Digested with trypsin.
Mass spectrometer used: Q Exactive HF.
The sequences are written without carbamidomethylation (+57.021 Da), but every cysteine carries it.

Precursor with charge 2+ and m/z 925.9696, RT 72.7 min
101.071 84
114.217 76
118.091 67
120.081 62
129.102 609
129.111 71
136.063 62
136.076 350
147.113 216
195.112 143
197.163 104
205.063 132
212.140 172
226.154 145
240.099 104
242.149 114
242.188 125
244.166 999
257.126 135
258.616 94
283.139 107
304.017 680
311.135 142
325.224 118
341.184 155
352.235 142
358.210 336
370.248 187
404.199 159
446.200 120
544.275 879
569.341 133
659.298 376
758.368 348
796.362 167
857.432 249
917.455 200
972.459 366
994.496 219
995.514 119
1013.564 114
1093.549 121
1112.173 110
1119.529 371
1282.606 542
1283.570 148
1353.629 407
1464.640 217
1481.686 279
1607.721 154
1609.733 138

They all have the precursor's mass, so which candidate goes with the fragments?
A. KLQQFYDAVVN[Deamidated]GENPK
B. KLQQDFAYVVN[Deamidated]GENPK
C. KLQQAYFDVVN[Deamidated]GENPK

C.

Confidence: 99%
Ion assignments: 147.113 = y1 | 244.166 = y2 | 358.210 = y3 | 544.275 = y5 | 659.298 = y6 | 758.368 = y7 | 857.432 = y8 | 972.459 = y9 | 1119.529 = y10 | 1282.606 = y11 | 1353.629 = y12 | 1481.686 = y13 | 1609.733 = y14 | 242.188 = b2 | 370.248 = b3 | 569.341 = b5 | 994.496 = b8 | 1093.549 = b9 | 129.102 = y1-H2O | 226.154 = y2-H2O | 341.184 = y3-NH3 | 1464.640 = y13-NH3 | 796.362 = y14-H2O++ | 352.235 = b3-H2O | 917.455 = precursor-NH3++ | 242.149 = internal LQ | 257.126 = internal QQ | 101.071 = Imm-Q | 120.081 = Imm-F | 136.076 = Imm-Y